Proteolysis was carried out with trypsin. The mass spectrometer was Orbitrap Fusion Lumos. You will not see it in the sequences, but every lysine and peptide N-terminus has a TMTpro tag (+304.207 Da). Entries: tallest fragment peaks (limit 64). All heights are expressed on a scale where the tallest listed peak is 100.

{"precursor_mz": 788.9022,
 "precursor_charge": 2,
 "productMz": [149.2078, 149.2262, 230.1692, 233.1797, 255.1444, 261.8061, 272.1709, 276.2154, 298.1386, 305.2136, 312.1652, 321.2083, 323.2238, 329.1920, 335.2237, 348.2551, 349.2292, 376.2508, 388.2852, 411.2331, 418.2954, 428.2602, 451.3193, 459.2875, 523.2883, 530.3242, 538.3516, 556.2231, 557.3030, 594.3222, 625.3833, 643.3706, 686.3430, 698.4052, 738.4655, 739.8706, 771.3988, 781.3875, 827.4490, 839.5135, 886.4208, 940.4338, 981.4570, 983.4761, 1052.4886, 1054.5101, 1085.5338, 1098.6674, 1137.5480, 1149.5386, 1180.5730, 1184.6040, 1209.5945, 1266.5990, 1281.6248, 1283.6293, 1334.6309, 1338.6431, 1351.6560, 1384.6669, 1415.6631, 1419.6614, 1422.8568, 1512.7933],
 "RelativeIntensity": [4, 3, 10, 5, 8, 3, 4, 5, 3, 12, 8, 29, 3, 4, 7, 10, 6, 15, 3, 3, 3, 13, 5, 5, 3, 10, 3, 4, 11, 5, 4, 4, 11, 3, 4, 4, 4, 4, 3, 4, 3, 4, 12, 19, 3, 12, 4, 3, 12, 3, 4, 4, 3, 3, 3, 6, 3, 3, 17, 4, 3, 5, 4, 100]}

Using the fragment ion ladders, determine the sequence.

Neutral precursor mass: 1575.790 Da, from m/z 788.9022 at charge 2+.

y ions read from the C-terminal end; the starting point is water plus a proton (19.018):
y2 272.1709: +253.1531 = a gap that fits P + R (order open)
y3 329.1920: +57.0211 = G
y4 428.2602: +99.0682 = V
y5 557.3030: +129.0428 = E
y6 686.3430: +129.0400 = E
y8 886.4208: +200.0778 = a gap that fits A + E, or C + P (order open)
y9 983.4761: +97.0553 = P
y10 1054.5101: +71.0340 = A
From the end of the y ladder to the whole peptide (MH+): 522.29 = a gap that fits A + M(+15.99), or M + S, after taking off the terminal +304.21 (order open)

b ladder, read from the N-terminal end, beginning with a proton (1.007):
b1 376.2508: +375.2435 = A with the terminal +304.21
b2 523.2883: +147.0375 = M(+15.99)
b3 594.3222: +71.0339 = A
b(n) 1149.5386: +555.2164 = a stretch of undetermined residues

That gives AM[Oxidation]AP<gap 200.0778>EEVG<gap 253.1531>; these steps do not settle the rest.

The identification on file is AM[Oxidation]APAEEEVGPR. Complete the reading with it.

AE accounts for the 200.0778 gap (calc. 200.080).
PR accounts for the 253.1531 gap (calc. 253.154).
Calculated mass 1575.789 Da; observed 1575.790 Da.

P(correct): 0.99
Matched peaks:
- 255.1444: y2-NH3
- 272.1709: y2
- 298.1386: int. PAE
- 305.2136: whole tag
- 312.1652: y3-NH3
- 329.1920: y3
- 348.2551: a1
- 376.2508: b1
- 411.2331: y4-NH3
- 428.2602: y4
- 459.2875: b2-CH4SO
- 523.2883: b2
- 530.3242: b3-CH4SO
- 556.2231: int. PAEEE
- 557.3030: y5
- 594.3222: b3
- 686.3430: y6
- 886.4208: y8
- 983.4761: y9
- 1054.5101: y10
- 1085.5338: b8-CH4SO
- 1137.5480: y11-CH4SO
- 1149.5386: b8
- 1184.6040: b9-CH4SO
- 1384.6669: b11-H2O